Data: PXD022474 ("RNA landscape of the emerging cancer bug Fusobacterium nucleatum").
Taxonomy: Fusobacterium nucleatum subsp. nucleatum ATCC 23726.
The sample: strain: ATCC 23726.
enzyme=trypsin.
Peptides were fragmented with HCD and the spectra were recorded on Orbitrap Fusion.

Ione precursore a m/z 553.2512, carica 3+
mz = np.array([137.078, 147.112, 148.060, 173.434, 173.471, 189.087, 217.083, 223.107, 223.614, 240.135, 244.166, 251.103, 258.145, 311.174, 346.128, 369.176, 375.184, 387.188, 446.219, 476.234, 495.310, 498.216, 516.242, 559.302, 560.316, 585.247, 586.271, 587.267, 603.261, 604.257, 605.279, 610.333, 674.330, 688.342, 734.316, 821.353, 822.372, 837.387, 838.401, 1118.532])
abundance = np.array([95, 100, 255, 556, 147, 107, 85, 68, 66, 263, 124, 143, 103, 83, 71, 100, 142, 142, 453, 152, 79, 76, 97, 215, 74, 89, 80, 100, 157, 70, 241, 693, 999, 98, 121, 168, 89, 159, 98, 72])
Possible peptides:
#1 RM[Oxidation]AALDYSEEKEAE (prob. 0.99)
Modifications: oxidation on M2; Calculated monoisotopic mass: 1656.7301 Da; Matched intensity: 68%; Cleavages seen: 9 of 13; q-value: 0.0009; Order not fixed by the main ion series: R1-A3, K11-A13
Peaks accounted for: 148.060 (y1), 189.087 (internal-SE-CO), 217.083 (internal-SE), 223.107 (internal-YS-CO), 223.614 (b4 2+), 240.135 (internal-EK-H2O), 251.103 (internal-YS), 258.145 (internal-EK), 369.176 (internal-EEK-H2O), 375.184 (b3), 387.188 (internal-EEK), 446.219 (b4), 476.234 (y4), 559.302 (b5), 587.267 (y5-H2O), 605.279 (y5), 610.333 (b6-CH4SO), 674.330 (b6), 734.316 (y6), 821.353 (y7), 837.387 (b7)